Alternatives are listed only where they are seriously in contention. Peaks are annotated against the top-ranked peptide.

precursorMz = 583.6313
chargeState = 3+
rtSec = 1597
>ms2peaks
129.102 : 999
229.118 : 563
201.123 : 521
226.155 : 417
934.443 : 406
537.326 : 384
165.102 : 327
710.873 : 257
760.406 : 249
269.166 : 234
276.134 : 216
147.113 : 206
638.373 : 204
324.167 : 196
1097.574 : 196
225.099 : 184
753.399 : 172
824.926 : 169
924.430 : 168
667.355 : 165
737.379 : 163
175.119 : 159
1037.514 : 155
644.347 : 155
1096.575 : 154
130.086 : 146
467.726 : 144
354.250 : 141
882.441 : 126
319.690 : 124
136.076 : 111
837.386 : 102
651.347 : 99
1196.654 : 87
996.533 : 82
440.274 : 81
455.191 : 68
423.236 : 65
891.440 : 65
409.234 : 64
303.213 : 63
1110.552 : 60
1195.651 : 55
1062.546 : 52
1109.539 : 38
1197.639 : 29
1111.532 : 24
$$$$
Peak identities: [(129.102, "y1-H2O"), (130.086, "y1-NH3"), (136.076, "Imm-Y"), (147.113, "y1"), (276.134, "b2"), (467.726, "y8²⁺"), (644.347, "y11²⁺"), (737.379, "y13²⁺"), (837.386, "y7"), (934.443, "y8"), (1062.546, "y9")]
Potential peptides:
1) FQGEPKKPPMNGYQK [90%]
Modified residues: none | Chemical formula: C79H121N21O22S | Error: +0.3 ppm | Cleavages seen: 6 of 14 | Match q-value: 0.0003 | Species: Mus musculus | Stretches of unproven order: F1-Q2, G3-E4, P5-K6, P9-Q14
Further peaks fit a co-eluting peptide: VEVSHVTLEDTPHRK (3+), giving b2 229.118, y2 303.213, y3 440.274, y4 537.326, y5 638.373, b6 651.347, y6 753.399, y7 882.441, y9 1096.575, y10 1195.651

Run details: Organism: Mus musculus. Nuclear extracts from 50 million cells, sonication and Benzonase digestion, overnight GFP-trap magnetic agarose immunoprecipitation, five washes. Experimental condition: material: nuclear extract; extract: GFP-trap immunoprecipitate. The protein sample was treated with trypsin for digestion. Note that the data were acquired on Q Exactive HF-X with HCD fragmentation.